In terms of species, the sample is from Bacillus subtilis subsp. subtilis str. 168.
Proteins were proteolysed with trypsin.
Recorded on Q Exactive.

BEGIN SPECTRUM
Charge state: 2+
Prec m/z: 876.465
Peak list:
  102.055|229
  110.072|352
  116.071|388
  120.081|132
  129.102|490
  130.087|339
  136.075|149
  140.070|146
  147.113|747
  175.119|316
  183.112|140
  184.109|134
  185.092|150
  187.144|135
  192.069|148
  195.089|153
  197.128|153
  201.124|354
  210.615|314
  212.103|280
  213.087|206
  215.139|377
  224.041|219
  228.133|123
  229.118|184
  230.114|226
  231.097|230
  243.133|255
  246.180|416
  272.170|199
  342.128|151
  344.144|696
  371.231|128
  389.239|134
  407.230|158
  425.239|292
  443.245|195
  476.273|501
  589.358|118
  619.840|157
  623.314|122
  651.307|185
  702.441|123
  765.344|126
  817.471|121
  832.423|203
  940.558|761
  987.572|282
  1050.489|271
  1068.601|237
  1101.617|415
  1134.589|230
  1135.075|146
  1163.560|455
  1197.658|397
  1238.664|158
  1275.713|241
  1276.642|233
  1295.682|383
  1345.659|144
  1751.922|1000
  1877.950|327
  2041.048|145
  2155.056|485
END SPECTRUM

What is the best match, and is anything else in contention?
1. LDDIGHNGLDLISE[Methyl]VK | fairly high

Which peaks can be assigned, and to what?
110.072: H immonium, 129.102: y1-H2O, 130.087: y1-NH3, 147.113: y1, 195.089: int GH, 201.124: a2, 213.087: int SE[Methyl]-H2O, 215.139: int E[Methyl]V-CO, 229.118: b2, 231.097: int SE[Methyl], 243.133: int E[Methyl]V, 246.180: y2, 344.144: b3, 371.231: y3-H2O, 389.239: y3, 476.273: y4, 589.358: y5, 619.840: y11 2+, 623.314: a6, 651.307: b6, 702.441: y6, 765.344: b7, 817.471: y7, 987.572: y9, 1050.489: b10, 1101.617: y10, 1163.560: b11, 1238.664: y11, 1276.642: b12, 1295.682: y12, 1345.659: b13-H2O, 1751.922: precursor

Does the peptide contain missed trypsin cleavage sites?
The peptide contains none.